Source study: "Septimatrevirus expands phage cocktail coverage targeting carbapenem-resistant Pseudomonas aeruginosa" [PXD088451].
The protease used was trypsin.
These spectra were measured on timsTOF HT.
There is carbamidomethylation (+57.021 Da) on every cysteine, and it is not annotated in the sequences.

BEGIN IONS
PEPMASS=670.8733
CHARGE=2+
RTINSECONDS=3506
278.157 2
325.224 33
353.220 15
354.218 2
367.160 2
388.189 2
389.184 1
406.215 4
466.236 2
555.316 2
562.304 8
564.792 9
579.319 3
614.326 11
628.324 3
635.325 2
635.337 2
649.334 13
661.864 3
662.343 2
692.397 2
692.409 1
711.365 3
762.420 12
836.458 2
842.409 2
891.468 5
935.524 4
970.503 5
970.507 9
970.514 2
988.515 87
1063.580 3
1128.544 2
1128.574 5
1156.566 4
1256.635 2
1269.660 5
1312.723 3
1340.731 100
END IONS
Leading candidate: IVS(-18.01)APELSGVQMK (very likely)
Molecular formula: C59H101N15O18S
Theoretical neutral mass: 1339.7170 Da
Error: +11.2 ppm
Explained intensity: 87%
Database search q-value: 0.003
Observed mass: 1339.732 Da
Stretches of unproven order: S3-A4, M12-K13
What each peak is: 278.157 -> y_2 | 406.215 -> y_3 | 562.304 -> y_5 | 649.334 -> y_6 | 762.420 -> y_7 | 891.468 -> y_8 | 988.515 -> y_9 | 1128.574 -> y_11 | 564.792 -> y_11++ | 614.326 -> y_12++ | 353.220 -> b_4 | 579.319 -> b_6 | 692.397 -> b_7 | 836.458 -> b_9 | 935.524 -> b_10 | 1063.580 -> b_11 | 389.184 -> y_3-NH3 | 970.503 -> y_9-H2O | 325.224 -> a_4 | 661.864 -> precursor-H2O++ | 1340.731 -> precursor | 367.160 -> int S(-18.01)APE